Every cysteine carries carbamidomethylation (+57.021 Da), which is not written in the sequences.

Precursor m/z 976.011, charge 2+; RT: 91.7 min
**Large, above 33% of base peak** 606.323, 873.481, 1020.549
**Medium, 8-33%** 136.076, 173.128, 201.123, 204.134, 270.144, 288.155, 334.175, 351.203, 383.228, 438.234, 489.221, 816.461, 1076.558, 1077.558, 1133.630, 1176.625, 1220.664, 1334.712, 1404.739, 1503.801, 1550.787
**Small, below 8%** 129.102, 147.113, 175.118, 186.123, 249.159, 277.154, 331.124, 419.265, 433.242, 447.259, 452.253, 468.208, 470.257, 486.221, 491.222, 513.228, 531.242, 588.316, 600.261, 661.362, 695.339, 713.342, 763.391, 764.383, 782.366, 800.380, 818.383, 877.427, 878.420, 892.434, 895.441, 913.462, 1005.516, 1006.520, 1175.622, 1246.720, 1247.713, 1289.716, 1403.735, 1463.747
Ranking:
* SLSLSENSLFGPIPASFGK [very high]
Modified residues: none
Chemical formula: C89H139N21O28
Calculated mass: 1950.0098 Da
Share of listed intensity explained: 67%
Cleavages seen: 15 of 18
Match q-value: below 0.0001
Neutral mass: 1950.007 Da
Marked peaks:
147.113 y1
204.134 y2
351.203 y3
438.234 y4
606.323 y6
816.461 y8
873.481 y9
1020.549 y10
1133.630 y11
1220.664 y12
1334.712 y13
1463.747 y14
1550.787 y15
201.123 b2
288.155 b3
818.383 b8
129.102 y1-18
186.123 y2-18
334.175 y3-17
588.316 y6-18
270.144 b3-18
383.228 b4-18
470.257 b5-18
713.342 b7-18
800.380 b8-18
913.462 b9-18
173.128 a2
331.124 internal SEN

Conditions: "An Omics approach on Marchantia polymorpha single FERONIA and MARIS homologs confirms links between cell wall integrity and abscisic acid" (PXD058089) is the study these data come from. The biological material was derived from Marchantia polymorpha. Sample details: run type: fraction series; material: thallus with rhizoids; pooled conditions: Tak-1, Tak-2, Mpfer-1, Mpmri-1; extract: strong cation exchange fractionation; fraction: SCX fraction 8. Proteins were proteolysed with trypsin. Instrument and fragmentation method: Q Exactive Plus, HCD.